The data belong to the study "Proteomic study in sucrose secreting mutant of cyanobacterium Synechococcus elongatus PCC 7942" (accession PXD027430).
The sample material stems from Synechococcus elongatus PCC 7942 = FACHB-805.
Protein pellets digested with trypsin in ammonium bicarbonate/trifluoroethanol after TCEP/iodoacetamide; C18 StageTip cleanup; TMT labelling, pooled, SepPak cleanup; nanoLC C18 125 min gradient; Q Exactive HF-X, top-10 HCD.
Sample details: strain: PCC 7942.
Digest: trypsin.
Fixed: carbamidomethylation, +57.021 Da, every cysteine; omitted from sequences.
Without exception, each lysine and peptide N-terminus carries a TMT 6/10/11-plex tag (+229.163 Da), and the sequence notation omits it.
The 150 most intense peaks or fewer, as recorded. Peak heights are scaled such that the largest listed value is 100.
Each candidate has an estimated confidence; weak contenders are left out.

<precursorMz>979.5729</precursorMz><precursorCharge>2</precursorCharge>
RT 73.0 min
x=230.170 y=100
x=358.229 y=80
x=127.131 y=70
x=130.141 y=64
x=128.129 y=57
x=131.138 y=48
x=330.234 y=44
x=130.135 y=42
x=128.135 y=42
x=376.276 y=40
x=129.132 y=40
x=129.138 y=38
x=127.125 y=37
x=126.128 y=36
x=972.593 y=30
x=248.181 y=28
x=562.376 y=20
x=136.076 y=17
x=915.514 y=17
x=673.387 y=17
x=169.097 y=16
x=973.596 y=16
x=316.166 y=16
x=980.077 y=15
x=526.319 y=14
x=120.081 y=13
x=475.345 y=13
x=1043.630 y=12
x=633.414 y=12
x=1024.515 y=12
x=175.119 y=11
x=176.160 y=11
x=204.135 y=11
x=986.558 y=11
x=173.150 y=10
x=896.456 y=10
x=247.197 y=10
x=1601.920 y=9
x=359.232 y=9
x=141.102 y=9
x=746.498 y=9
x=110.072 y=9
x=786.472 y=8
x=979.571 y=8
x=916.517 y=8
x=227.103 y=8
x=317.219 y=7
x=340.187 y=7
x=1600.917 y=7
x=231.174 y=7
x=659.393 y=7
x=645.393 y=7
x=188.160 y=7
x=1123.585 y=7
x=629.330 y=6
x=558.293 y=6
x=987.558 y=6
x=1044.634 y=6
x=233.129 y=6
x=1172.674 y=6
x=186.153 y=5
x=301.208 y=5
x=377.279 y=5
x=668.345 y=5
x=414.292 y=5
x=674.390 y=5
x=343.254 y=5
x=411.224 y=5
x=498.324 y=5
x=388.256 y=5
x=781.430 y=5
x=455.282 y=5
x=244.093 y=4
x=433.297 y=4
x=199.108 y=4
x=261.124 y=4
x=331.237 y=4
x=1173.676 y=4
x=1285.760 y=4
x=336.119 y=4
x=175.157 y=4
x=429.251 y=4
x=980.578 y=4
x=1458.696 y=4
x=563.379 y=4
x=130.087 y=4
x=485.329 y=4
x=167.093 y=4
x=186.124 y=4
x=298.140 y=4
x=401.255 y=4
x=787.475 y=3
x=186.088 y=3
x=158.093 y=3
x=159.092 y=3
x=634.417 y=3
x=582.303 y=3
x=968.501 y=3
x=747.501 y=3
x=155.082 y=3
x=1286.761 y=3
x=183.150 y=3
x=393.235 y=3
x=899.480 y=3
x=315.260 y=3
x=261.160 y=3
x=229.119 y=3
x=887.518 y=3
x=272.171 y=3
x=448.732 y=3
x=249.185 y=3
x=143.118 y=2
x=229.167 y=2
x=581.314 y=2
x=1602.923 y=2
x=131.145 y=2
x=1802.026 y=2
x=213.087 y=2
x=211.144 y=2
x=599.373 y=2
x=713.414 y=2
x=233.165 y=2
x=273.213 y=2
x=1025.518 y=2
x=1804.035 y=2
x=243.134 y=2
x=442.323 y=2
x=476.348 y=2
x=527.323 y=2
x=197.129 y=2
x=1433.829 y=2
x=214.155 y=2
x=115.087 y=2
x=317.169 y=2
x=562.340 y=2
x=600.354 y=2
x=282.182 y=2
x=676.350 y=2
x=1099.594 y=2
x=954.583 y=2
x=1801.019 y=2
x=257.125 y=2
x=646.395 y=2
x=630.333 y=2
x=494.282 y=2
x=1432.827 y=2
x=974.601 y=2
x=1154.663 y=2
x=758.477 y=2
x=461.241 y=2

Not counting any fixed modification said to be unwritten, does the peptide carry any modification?
Negative.

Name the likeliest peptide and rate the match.
1. QPAFLEAPELASVK [99%]

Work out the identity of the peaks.
120.081 Imm-F, 126.128 reporter, 127.125 reporter, 127.131 reporter, 128.129 reporter, 128.135 reporter, 129.132 reporter, 129.138 reporter, 130.135 reporter, 130.141 reporter, 131.138 reporter, 131.145 reporter, 141.102 int(PA-CO), 169.097 int(PA), 199.108 int(PE-CO), 227.103 int(PE), 230.170 tag ion, 231.174 tag ion isotope, 233.165 int(FL-CO), 243.134 int(LE), 261.160 int(FL), 298.140 int(EAP), 316.166 int(PAF), 317.169 int(PAF) isotope, 330.234 a1, 331.237 a1 isotope, 340.187 int(PEL), 358.229 b1, 359.232 b1 isotope, 376.276 y1, 377.279 y1 isotope, 411.224 int(LEAP), 429.251 int(PAFL), 455.282 b2, 461.241 int(AFLE), 475.345 y2, 476.348 y2 isotope, 498.324 a3, 526.319 b3, 527.323 b3 isotope, 558.293 int(PAFLE), 562.376 y3, 563.379 y3 isotope, 629.330 int(PAFLEA), 630.333 int(PAFLEA) isotope, 633.414 y4, 634.417 y4 isotope, 645.393 a4, 646.395 a4 isotope, 673.387 b4, 674.390 b4 isotope, 746.498 y5, 747.501 y5 isotope, 758.477 a5, 786.472 b5, 787.475 b5 isotope, 887.518 a6, 915.514 b6, 916.517 b6 isotope, 954.583 y7-H2O, 972.593 y7, 973.596 y7 isotope, 974.601 y7 2nd isotope, 979.571 precursor 2+, 980.077 precursor 2+ isotope, 980.578 precursor 2+ 2nd isotope, 986.558 b7, 987.558 b7 isotope, 1043.630 y8, 1044.634 y8 isotope, 1154.663 y9-H2O, 1172.674 y9, 1173.676 y9 isotope, 1285.760 y10, 1286.761 y10 isotope, 1432.827 y11, 1433.829 y11 isotope, 1600.917 y13, 1601.920 y13 isotope, 1602.923 y13 2nd isotope

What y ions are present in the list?
y1, y2, y3, y4, y5, y7, y8, y9, y10, y11 and y13.

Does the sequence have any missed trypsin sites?
No missed sites.

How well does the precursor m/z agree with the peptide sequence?
That is an error of +1.1 ppm, since the calculated m/z is 979.5718.

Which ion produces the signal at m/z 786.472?
m/z 786.472 is labelled b5, which refers to the first 5 residues (QPAFL), charge 1+.